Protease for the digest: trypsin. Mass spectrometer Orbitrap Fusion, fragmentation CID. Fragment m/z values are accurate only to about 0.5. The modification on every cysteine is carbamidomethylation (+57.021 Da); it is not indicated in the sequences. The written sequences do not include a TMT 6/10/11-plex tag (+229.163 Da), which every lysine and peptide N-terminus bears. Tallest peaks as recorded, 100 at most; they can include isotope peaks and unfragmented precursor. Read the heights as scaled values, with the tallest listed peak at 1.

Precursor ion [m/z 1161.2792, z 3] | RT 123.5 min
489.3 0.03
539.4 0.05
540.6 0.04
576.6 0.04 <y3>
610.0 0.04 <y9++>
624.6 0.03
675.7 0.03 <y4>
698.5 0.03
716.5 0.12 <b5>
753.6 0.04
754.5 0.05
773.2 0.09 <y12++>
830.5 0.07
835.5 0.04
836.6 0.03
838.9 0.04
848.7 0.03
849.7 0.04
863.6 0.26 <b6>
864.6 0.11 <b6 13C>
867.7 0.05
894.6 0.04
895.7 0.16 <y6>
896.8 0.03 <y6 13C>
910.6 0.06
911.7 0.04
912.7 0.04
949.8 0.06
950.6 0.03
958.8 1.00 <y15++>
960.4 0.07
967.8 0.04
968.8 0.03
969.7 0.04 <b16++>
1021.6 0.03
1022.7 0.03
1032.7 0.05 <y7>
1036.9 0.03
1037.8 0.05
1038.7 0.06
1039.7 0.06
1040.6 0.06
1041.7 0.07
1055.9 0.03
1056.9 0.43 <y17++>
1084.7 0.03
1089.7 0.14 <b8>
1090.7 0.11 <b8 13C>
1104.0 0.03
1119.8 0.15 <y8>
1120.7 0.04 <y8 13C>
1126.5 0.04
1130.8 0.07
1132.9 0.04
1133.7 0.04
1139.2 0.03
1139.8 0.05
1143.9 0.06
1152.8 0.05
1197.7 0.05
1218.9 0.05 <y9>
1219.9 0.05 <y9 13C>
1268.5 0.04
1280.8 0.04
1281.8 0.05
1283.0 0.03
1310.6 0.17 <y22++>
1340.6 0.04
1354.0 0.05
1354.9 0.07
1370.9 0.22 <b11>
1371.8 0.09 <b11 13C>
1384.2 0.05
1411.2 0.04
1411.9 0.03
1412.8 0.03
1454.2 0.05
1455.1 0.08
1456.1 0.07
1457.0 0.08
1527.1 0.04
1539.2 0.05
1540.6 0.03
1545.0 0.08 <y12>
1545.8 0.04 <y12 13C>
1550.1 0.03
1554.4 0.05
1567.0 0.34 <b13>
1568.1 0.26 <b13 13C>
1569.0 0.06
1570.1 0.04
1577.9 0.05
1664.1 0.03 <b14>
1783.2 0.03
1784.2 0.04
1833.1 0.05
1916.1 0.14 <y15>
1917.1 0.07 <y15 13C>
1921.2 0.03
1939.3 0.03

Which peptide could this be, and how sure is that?
VTGTQFPEAPLPVPCNPNDVSHGYVTVK
Assignment confidence: very strong

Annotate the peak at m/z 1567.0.
The identity of the m/z 1567.0 peak is b13: the first 13 residues (VTGTQFPEAPLPV), charge 1+.

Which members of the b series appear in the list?
b5, b6, b8, b11, b13, b14 and b16.

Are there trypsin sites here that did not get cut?
Zero missed sites.

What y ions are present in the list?
y3, y4, y6, y7, y8, y9, y12, y15, y17 and y22.